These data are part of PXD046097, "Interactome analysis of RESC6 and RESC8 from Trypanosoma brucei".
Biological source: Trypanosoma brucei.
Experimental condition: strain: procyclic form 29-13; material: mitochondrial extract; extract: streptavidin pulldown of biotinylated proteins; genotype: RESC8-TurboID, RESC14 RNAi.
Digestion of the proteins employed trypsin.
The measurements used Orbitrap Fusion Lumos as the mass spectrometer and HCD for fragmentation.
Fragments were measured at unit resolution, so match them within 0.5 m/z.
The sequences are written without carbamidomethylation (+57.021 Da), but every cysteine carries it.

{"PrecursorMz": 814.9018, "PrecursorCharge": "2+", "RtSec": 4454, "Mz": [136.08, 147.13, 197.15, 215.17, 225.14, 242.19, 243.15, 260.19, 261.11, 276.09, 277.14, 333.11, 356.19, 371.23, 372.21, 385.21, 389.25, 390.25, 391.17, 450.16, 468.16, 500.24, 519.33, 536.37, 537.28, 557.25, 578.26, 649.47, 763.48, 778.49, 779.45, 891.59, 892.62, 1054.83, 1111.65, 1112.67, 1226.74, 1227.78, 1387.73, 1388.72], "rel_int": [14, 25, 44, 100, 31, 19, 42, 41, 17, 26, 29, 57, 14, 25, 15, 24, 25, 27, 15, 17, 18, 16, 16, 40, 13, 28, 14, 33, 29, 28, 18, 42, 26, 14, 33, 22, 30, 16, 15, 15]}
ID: ELCDGYLELFELK
Match probability: 0.99
Molecular formula: C74H113N15O24S; Precursor mass error: +5.3 ppm; Bonds covered: 10 of 12; Observed mass: 1627.789 Da; Order taken from the database: E1-L2, G5-Y6
Matched peaks: 136.08 -> imm Y, 147.13 -> y1, 215.17 -> a2, 225.14 -> b2-H2O, 242.19 -> y2-H2O, 243.15 -> b2, 260.19 -> y2, 371.23 -> y3-H2O, 385.21 -> b3-H2O, 389.25 -> y3, 500.24 -> b4-H2O, 519.33 -> y4-NH3, 536.37 -> y4, 537.28 -> y4 13C, 557.25 -> b5-H2O, 649.47 -> y5, 778.49 -> y6, 779.45 -> y6 13C, 891.59 -> y7, 892.62 -> y7 13C, 1111.65 -> y9, 1112.67 -> y9 13C, 1226.74 -> y10, 1227.78 -> y10 13C